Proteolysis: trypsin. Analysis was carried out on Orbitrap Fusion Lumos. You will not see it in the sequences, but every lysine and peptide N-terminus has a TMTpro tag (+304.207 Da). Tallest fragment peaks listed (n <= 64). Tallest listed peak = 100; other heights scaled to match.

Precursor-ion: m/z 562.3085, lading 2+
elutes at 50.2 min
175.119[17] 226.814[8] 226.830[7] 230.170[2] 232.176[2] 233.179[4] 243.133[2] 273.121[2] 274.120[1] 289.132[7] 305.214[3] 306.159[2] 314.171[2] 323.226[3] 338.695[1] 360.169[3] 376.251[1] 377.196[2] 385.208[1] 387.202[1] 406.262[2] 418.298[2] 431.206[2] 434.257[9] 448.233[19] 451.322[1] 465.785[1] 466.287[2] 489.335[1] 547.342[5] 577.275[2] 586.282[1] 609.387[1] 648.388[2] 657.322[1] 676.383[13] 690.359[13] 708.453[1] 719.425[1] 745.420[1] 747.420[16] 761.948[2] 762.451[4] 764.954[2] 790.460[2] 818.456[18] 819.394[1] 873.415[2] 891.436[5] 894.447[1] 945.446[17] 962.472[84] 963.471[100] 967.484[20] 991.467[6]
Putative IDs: {"ELEAAMR": "99%"}
Modifications: only the fixed ones | Mass error: -0.3 ppm | Bond coverage: 6 of 6 | Neutral mass: 1122.602 Da | Order taken from the database: none
Fragment annotation: y1 (175.119); internal-AAM (274.120); y2-NH3 (289.132); intact tag (305.214); y2 (306.159); internal-LEA (314.171); y3-NH3 (360.169); y3 (377.196); internal-LEAA (385.208); a1 (406.262); y4-NH3 (431.206); b1 (434.257); y4 (448.233); b2 (547.342); y5 (577.275); a3 (648.388); b3 (676.383); y6 (690.359); a4 (719.425); b4 (747.420); a5 (790.460); b5 (818.456)